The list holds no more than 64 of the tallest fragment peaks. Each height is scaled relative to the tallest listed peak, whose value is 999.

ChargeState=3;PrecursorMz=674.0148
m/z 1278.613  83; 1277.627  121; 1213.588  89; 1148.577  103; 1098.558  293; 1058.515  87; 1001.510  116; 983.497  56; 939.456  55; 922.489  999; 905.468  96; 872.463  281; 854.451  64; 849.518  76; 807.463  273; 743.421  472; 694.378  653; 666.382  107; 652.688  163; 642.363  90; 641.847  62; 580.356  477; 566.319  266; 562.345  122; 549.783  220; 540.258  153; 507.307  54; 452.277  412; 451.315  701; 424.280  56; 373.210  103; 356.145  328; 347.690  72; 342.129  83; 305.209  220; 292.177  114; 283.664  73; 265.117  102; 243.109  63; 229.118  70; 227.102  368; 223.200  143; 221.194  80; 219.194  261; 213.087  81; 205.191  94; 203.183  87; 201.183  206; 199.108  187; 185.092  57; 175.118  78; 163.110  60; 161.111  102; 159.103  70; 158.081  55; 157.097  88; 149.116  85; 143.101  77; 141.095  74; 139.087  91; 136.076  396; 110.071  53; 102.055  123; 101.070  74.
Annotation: 451.315 y1 +K(itraq8); 580.356 y2 +E; 743.421 y3 +Y; 872.463 y4 +E; 1001.510 y5 +E; 1098.558 y6 +P; 549.783 y6^2; 1213.588 y7 +D; 452.277 b1 +(itraq8)-F; 566.319 b2 +N; 694.378 b3 +Q; 807.463 b4 +I; 922.489 b5 +D; 1148.577 b7 +PE; 1277.627 b8 +E; 562.345 y2-H2O; 854.451 y4-H2O; 983.497 y5-H2O; 905.468 b5-NH3; 424.280 a1; 666.382 a3; 185.092 internal DP-CO; 199.108 internal PE-CO; 213.087 internal DP; 227.102 internal PE; 229.118 internal ID; 243.109 internal NQ; 342.129 internal DPE; 356.145 internal PEE; 101.070 Imm-Q; 102.055 Imm-E; 136.076 Imm-Y; 305.209 tag ion
Proposed peptide: (itraq8)-FNQIDPEEYEK(itraq8)
Chance of being right: 99%
Modified residues: an iTRAQ 8-plex tag on the N-terminus and an iTRAQ 8-plex tag on K11
Precursor mass error: -9.1 ppm
Protein: Nucleoprotein TPR/MLP1 domain-containing protein (PHATRDRAFT_35556, B7FZR5)
Protein's organism: Phaeodactylum tricornutum

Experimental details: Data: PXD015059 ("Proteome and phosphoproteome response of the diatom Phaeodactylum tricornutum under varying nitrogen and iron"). Taxon: Phaeodactylum tricornutum. The peptides come from proteins digested with trypsin. The instrument in this experiment was LTQ Orbitrap Velos.